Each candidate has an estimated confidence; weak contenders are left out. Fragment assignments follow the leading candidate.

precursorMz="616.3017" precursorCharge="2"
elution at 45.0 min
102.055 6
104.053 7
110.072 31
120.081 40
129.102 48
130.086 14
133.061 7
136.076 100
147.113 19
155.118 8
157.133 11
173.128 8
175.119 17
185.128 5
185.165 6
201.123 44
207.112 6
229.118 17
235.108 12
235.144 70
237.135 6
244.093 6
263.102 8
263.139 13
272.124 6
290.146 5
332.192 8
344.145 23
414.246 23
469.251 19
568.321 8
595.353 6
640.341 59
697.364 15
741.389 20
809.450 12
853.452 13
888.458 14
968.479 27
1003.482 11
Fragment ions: 102.055 = Imm-E, 120.081 = Imm-F, 175.119 = y1, 201.123 = a2, 229.118 = b2, 344.145 = b3, 414.246 = y4, 640.341 = y6, 741.389 = y7, 888.458 = y8, 1003.482 = y9
Plausible peptides: {"DLDFTPEPAAR": 0.99}
Mods: none
Error: +0.6 ppm
Share of listed intensity explained: 35%
Source protein: Myeloperoxidase (MPO, P05164)
Location: 262-272
Species: Homo sapiens
Observed mass: 1230.589 Da
Residues whose order the peaks leave open: D1-L2, P6-E7, P8-A10

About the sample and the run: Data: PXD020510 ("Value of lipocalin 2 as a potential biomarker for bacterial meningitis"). The origin of the sample is Homo sapiens. Recorded for this sample: material: cerebrospinal fluid. Proteins were subjected to digestion with trypsin. The mass spectrometer used for acquisition was Q Exactive HF.